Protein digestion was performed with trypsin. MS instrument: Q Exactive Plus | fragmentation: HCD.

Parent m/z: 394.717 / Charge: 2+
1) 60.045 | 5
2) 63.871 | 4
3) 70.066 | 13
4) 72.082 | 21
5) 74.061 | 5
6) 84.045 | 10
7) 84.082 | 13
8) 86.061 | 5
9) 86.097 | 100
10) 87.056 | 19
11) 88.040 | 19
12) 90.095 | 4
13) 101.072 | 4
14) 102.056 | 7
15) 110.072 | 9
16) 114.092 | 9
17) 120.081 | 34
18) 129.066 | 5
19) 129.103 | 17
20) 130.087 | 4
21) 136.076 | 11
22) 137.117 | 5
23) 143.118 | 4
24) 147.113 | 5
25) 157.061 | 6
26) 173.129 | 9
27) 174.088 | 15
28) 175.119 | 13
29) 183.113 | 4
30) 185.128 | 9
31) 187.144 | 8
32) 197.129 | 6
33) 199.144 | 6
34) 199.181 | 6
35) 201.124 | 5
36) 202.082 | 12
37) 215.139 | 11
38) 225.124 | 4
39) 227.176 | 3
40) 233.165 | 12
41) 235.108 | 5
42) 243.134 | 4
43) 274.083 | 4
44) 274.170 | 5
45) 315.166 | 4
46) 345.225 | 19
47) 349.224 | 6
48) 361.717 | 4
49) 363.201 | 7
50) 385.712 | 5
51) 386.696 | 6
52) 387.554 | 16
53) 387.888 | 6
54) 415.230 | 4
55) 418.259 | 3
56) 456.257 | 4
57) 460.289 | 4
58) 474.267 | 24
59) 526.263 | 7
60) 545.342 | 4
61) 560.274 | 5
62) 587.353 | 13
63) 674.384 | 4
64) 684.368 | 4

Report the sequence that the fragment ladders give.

The precursor is at m/z 394.717, its charge is 2+, and its neutral mass is 787.419 Da.

From a start of water plus a proton (19.018), the y ions read from the C-terminal end:
y1 175.119: +156.101 = R
y3 345.225: +170.106 = a gap that may be A + V, or G + L/I (this step gives no order)
y4 474.267: +129.042 = E
y5 587.353: +113.086 = L/I
y6 674.384: +87.031 = S
From the end of the y ladder to the whole peptide (MH+): 114.04 = N

In the b series, reading runs from the N-terminus and begins at a proton (1.007):
b2 202.082: +201.075 = a gap that may be N + S (this step gives no order)
b3 315.166: +113.084 = L/I

Result: NSLE<170.106>R, incomplete where a mass is shown. I and L are not distinguished.

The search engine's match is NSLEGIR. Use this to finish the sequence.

- GI: calculated 170.106, observed 170.106
The peptide's calculated mass is 787.419 Da.

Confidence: 98%
Identified fragments:
86.097  Imm-L/I
474.267  y4
345.225  y3
87.056  a1
174.088  a2
587.353  y5
175.119  y1
202.082  b2
84.045  Imm-E-H2O
102.056  Imm-E
60.045  Imm-S
385.712  p-H2O(2+)
456.257  y4-H2O
315.166  b3
674.384  y6